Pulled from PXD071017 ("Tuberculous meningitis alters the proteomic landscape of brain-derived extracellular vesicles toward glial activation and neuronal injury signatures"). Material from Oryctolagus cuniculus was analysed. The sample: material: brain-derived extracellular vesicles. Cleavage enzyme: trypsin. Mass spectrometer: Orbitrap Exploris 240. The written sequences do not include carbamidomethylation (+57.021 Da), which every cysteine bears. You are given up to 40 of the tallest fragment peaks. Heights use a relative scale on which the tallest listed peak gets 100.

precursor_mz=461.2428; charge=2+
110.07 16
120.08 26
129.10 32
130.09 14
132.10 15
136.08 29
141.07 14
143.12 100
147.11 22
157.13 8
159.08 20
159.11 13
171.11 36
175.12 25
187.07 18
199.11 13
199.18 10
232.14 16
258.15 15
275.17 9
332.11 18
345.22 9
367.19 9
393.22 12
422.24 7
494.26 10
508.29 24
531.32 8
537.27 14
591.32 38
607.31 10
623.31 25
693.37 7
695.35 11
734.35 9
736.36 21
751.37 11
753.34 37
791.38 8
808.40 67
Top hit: IGQDYIGR
Match probability: 99%
Next best: nothing close
Modifications: none; Calculated monoisotopic mass: 920.4716 Da; Precursor error: -0.6 ppm; Matched intensity: 46%; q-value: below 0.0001; Organism: Oryctolagus cuniculus; Order not shown by the fragments: none
Fragment ions: 136.08 imm Y | 143.12 a2 | 171.11 b2 | 175.12 y1 | 232.14 y2 | 345.22 y3 | 367.19 y6-H2O++ | 508.29 y4 | 623.31 y5 | 734.35 y6-NH3 | 751.37 y6 | 791.38 y7-NH3 | 808.40 y7